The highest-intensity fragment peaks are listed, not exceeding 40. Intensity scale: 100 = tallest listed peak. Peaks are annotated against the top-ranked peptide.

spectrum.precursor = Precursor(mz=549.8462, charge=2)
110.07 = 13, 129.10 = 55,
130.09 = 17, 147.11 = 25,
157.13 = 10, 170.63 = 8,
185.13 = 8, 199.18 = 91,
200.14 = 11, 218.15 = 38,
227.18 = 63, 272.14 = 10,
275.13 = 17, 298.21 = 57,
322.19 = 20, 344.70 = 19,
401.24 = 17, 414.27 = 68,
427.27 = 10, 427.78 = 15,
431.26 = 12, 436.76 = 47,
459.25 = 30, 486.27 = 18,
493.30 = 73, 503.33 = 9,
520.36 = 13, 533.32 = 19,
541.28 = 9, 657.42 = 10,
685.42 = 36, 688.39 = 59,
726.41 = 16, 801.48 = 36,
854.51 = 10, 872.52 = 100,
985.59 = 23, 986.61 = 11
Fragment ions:
147.11: y1
218.15: y2
414.27: y4
688.39: y6
344.70: y6 2+
801.48: y7
401.24: y7 2+
872.52: y8
436.76: y8 2+
493.30: y9 2+
227.18: b2
298.21: b3
685.42: b6
129.10: y1-H2O
130.09: y1-NH3
200.14: y2-H2O
199.18: a2
657.42: a6
157.13: internal-LA-CO
185.13: internal-LA
275.13: internal-HH
322.19: internal-ALH
459.25: internal-ALHH
110.07: immonium H
Likeliest peptide: ILALHHPVAK (confidence 0.99)
Modifications: none; Formula: C52H87N15O11; Mass error: +6.3 ppm; Matched intensity: 83%; Bond coverage: 7 of 9; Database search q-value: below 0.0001; Source protein: Phosphate-specific transport system accessory protein PhoU (phoU, A0A4P6HNI4); Order not fixed by the main ion series: P7-V8

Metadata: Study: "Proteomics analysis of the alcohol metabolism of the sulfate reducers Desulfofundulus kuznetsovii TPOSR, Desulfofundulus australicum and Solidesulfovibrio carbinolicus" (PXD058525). Recorded for this sample: material: cells; genotype: wild type; treatment: electron donor: ethanol; dose: 20 mM; medium: sulfate basal medium with cobalt and vitamin B12; time: mid-exponential phase. Protein cleavage by trypsin. Instrument: Orbitrap Exploris 480; fragmentation: HCD.